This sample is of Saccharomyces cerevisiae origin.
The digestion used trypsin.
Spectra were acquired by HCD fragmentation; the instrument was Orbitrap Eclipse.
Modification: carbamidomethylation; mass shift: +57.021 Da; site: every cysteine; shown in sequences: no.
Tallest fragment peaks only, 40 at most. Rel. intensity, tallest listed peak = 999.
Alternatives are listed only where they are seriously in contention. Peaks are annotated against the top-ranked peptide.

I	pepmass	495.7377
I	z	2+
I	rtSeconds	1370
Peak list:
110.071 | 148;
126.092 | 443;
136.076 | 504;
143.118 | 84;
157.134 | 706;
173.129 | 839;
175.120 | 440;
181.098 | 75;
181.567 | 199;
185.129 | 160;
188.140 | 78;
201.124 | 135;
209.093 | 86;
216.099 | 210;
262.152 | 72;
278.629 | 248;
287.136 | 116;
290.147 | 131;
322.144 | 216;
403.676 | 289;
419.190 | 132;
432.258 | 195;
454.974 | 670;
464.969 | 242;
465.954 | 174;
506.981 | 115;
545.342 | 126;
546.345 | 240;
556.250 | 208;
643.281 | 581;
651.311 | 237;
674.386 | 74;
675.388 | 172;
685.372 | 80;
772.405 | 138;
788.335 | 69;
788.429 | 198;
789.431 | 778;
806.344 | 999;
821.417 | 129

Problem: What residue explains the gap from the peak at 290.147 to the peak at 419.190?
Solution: A residue mass of 129.043, that of glutamate (E), matches the observed gap of 129.043.

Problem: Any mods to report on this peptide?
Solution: No modification to report.

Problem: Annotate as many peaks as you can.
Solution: 806.34 is y6; 157.13 is a2; 643.28 is y5; 136.08 is imm(Y); 175.12 is y1; 403.68 is y6 2+; 278.63 is y4 2+; 322.14 is y5 2+; 556.25 is y4; 185.13 is b2; 110.07 is imm(H); 419.19 is y3; 290.15 is y2; 788.34 is y6-H2O

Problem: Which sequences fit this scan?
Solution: AIYSHEDR
Est. probability: 99%
Alternatives: n/a